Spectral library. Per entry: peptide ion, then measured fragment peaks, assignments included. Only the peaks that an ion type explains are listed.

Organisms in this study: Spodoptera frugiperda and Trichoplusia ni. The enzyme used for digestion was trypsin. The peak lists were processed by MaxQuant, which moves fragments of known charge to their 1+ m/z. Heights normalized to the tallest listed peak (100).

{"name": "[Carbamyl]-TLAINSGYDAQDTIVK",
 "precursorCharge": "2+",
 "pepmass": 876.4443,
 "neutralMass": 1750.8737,
 "mass_to_charge": [129.102, 130.086, 136.075, 145.061, 147.113, 157.134, 185.128, 202.082, 215.141, 228.135, 240.134, 246.182, 258.146, 301.188, 329.182, 442.266, 460.316, 575.338, 643.343, 703.395, 774.436, 889.459, 1052.526, 1109.550, 1196.584, 1293.608, 1310.620, 1406.698, 1423.717],
 "h": [1.7, 2.6, 2.2, 2.9, 8.1, 3.8, 3.5, 2.9, 3.2, 2.5, 67.1, 9.6, 43.5, 3.0, 100.0, 7.8, 9.3, 3.9, 2.8, 4.7, 14.0, 24.4, 10.9, 29.4, 26.5, 25.0, 68.6, 3.5, 13.1],
 "ann": ["y1-18", "y1-17", "Imm-Y", "b1", "y1", "int LA-28", "int LA", "int NS", "int TI", "int IN", "b2-18", "y2", "b2", "a3", "b3", "b4", "y4", "y5", "b6", "y6", "y7", "y8", "y9", "y10", "y11", "y12-17", "y12", "y13-17", "y13"]}
Certainty: probable, 90%

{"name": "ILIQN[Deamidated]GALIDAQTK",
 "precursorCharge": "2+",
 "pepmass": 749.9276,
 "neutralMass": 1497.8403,
 "mass_to_charge": [129.102, 130.087, 147.113, 199.181, 227.176, 242.150, 244.093, 248.162, 340.261, 342.202, 355.236, 357.178, 359.194, 376.218, 447.256, 470.258, 545.259, 562.285, 580.302, 675.368, 711.404, 788.453, 859.495, 916.507, 1031.537, 1141.588, 1142.571, 1159.599, 1272.682],
 "h": [2.1, 1.1, 7.1, 47.4, 73.0, 14.6, 4.7, 7.5, 6.3, 1.5, 5.6, 7.1, 2.4, 6.4, 25.5, 5.3, 1.7, 38.2, 12.0, 27.5, 2.0, 14.8, 7.3, 28.4, 100.0, 36.0, 56.6, 23.5, 10.7],
 "ann": ["y1-18", "y1-17", "y1", "a2", "b2", "int IQ", "int QN[Deamidated]", "y2", "b3", "int LID", "int LIQ", "int IQN[Deamidated]", "y3-17", "y3", "y4", "int LIQN[Deamidated]", "y5-17", "y5", "y11^2", "y6", "b7", "y7", "y8", "y9", "y10", "y11-18", "y11-17", "y11", "y12"]}
Certainty: secure, 99%

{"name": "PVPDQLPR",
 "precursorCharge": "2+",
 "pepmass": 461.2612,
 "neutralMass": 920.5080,
 "mass_to_charge": [169.134, 175.119, 197.129, 213.088, 255.146, 272.172, 341.146, 385.258, 454.230, 496.289, 513.315, 628.343, 708.371, 725.395, 824.463],
 "h": [37.3, 3.7, 8.6, 2.3, 2.0, 3.3, 4.6, 2.0, 2.6, 1.4, 20.6, 12.0, 1.8, 100.0, 2.2],
 "ann": ["a2", "y1", "b2", "int PD", "y2-17", "y2", "int PDQ", "y3", "int PDQL", "y4-17", "y4", "y5", "y6-17", "y6", "y7"]}
Certainty: secure, 99%